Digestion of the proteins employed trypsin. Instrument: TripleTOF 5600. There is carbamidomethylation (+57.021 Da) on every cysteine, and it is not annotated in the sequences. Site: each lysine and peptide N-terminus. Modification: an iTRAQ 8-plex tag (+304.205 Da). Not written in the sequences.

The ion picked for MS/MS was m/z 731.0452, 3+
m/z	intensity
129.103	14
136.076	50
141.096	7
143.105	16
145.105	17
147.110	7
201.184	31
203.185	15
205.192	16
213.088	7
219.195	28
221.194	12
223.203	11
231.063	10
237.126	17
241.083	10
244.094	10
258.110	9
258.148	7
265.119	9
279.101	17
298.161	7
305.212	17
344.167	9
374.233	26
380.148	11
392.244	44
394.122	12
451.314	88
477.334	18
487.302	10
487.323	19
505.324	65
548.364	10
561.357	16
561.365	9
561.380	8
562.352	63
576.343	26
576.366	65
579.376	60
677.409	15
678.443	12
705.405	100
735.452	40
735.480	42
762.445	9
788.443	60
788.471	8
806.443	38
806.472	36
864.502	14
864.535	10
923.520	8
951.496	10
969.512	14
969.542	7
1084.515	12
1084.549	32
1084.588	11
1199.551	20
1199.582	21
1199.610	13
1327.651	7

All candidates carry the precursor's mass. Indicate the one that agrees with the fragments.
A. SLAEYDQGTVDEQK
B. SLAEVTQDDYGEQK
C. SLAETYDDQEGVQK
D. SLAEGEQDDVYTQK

Answer: C
Matched fragment ions of the b and y series: 6 for A, 6 for B, 14 for C and 7 for D.

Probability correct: 0.99
Ion assignments: {"136.08": "Y immonium", "231.06": "int(DD)", "244.09": "int(DQ)", "258.11": "int(QE)", "265.12": "int(TY)", "305.21": "cleaved tag", "392.24": "b1+", "394.12": "int(YDD)", "451.31": "y1+", "477.33": "a2+", "487.32": "b2-H2O+", "505.32": "b2+", "548.36": "a3+", "561.37": "y2-H2O+", "562.35": "y2-NH3+", "576.37": "b3+", "579.38": "y2+", "677.41": "a4+", "678.44": "y3+", "705.41": "b4+", "735.48": "y4+", "788.44": "b5-H2O+", "806.44": "b5+", "864.50": "y5+", "951.50": "b6-H2O+", "969.51": "b6+", "1084.55": "b7+", "1199.58": "b8+", "1327.65": "b9+"}